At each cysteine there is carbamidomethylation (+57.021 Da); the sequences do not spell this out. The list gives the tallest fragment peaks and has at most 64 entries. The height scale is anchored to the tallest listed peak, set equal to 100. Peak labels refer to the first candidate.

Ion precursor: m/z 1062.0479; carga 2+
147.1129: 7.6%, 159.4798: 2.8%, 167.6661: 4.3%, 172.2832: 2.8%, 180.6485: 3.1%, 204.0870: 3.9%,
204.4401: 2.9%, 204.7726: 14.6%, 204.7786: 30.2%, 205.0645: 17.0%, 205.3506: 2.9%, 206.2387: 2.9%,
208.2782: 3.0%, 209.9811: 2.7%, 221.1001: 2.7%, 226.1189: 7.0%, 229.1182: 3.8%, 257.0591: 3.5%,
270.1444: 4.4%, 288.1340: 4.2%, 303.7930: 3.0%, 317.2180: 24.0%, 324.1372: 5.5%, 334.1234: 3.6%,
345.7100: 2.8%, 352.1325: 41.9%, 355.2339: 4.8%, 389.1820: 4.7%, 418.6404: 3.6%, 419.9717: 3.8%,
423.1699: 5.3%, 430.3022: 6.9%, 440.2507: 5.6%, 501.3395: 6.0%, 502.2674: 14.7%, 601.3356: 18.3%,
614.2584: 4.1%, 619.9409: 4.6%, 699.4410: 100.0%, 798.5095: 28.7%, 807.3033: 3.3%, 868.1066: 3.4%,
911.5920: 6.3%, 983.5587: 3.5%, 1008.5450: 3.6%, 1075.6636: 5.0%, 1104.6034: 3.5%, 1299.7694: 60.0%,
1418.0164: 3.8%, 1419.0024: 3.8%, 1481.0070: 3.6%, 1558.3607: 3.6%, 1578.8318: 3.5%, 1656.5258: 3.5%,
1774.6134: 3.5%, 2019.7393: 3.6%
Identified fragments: 147.1129 y1, 205.0645 b2, 226.1189 int. PQ, 270.1444 int. PTA, 288.1340 b3-CH4SO, 317.2180 y3, 324.1372 a3, 334.1234 b3-H2O, 352.1325 b3, 355.2339 int. AIGI, 389.1820 int. PQY, 423.1699 b4, 430.3022 y4, 440.2507 int. PTAIG, 501.3395 y5, 502.2674 int. PQYI, 601.3356 int. PQYIV, 699.4410 y7, 798.5095 y8, 807.3033 b8-NH3, 911.5920 y9, 1299.7694 y12
Proposed sequence: M[Oxidation]GFAGNTEPQYIVPTAIGIK (0.99)
Modified residues: oxidation on M1 | Calculated mass: 2122.0769 Da | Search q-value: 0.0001 | Residues whose order the peaks leave open: M1-G2, G5-E8, P9-Y11, P14-T15, G18-I19

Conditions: Enzyme: trypsin. Note that the instrument was Q Exactive.